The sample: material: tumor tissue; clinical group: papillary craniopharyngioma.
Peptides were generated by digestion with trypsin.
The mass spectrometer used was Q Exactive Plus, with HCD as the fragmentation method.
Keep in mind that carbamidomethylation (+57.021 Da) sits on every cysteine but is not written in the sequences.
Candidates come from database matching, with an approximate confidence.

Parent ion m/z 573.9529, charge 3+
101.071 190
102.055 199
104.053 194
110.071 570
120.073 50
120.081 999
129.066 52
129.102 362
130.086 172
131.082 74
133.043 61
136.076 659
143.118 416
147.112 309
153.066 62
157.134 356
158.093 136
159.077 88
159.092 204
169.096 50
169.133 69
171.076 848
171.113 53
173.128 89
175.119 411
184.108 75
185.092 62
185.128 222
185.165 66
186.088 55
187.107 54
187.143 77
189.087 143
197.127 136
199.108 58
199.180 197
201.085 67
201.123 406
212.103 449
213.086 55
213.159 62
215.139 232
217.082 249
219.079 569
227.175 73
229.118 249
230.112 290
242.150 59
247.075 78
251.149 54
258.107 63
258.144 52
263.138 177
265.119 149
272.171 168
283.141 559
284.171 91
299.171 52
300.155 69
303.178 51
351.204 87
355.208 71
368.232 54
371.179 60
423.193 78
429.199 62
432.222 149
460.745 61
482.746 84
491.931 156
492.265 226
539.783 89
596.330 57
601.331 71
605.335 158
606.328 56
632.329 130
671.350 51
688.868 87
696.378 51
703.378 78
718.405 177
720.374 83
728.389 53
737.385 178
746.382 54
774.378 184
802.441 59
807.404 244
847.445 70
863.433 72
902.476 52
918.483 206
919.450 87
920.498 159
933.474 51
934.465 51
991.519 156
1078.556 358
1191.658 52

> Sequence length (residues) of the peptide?
It contains 16 residues.

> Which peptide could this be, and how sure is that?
{"DMPNALSALSDLHAHK": "99%"}

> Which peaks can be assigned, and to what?
104.053: immonium M, 110.071: immonium H, 129.102: y1-H2O, 130.086: y1-NH3, 147.112: y1, 219.079: a2, 247.075: b2, 283.141: int(PNA), 284.171: y2, 299.171: int(NAL), 303.178: y5 2+, 355.208: y3, 460.745: y8 2+, 491.931: y14 3+, 492.265: y4, 539.783: y10 2+, 596.330: y11 2+, 688.868: y13 2+, 720.374: y6, 728.389: y14-H2O 2+, 737.385: y14 2+, 807.404: y7, 902.476: y8-H2O, 920.498: y8, 991.519: y9, 1078.556: y10, 1191.658: y11